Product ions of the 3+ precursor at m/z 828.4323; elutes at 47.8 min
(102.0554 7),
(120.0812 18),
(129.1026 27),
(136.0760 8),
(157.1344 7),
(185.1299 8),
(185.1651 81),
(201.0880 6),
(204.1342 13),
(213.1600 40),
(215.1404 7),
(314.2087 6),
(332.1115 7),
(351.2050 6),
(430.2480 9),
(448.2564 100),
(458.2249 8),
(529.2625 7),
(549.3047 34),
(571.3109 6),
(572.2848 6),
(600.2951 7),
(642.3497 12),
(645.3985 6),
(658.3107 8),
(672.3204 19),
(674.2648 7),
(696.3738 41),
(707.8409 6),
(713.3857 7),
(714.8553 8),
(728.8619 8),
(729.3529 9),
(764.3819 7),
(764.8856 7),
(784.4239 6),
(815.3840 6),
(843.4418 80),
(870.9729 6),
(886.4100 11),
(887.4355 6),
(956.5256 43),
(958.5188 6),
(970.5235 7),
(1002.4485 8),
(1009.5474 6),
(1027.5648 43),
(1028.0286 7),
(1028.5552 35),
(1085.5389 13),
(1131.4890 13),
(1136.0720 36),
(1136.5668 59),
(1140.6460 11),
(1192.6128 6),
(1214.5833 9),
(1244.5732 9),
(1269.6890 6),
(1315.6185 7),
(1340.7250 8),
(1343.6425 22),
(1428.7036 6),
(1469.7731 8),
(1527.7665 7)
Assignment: VLTDDAEAAKEAEIAIFFTPFGK (0.50) or VITDDAEAAKEAEIAIFFTPFGK (0.50)
Peak identities, assuming the first:
- y2, 204.1342
- y3, 351.2050
- y4, 448.2564
- y5, 549.3047
- y6, 696.3738
- y7, 843.4418
- y8, 956.5256
- y9, 1027.5648
- y10, 1140.6460
- y11, 1269.6890
- y12, 1340.7250
- y13, 1469.7731
- y18^2, 970.5235
- y19^2, 1028.0286
- y20^2, 1085.5389
- y21^2, 1136.0720
- y22^2, 1192.6128
- b2, 213.1600
- b3, 314.2087
- b8, 815.3840
- b9, 886.4100
- b11^2, 572.2848
- b12, 1214.5833
- b13, 1343.6425
- b13^2, 672.3204
- b14^2, 728.8619
- b15, 1527.7665
- b15^2, 764.3819
- y1-H2O, 129.1026
- y4-H2O, 430.2480
- y9-H2O, 1009.5474
- a2, 185.1651
- int(IA-CO), 157.1344
- int(IA), 185.1299
- int(AE), 201.0880
- int(LT), 215.1404
- int(TDD), 332.1115
- int(KEAE), 458.2249
- E immonium, 102.0554
- F immonium, 120.0812
- b15^2 M+1, 764.8856
- y21^2 M+1, 1136.5668

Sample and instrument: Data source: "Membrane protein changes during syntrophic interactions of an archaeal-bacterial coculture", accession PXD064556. The study covers Nitratidesulfovibrio vulgaris str. Hildenborough and Methanococcus maripaludis S2. Conditions of this sample: treatment: monoculture; material: whole cells; medium: CCMA medium, anaerobic, 37 °C; time: stationary phase. Peptides were generated by digestion with trypsin. Precursors were fragmented using HCD; instrument: Orbitrap Exploris 480.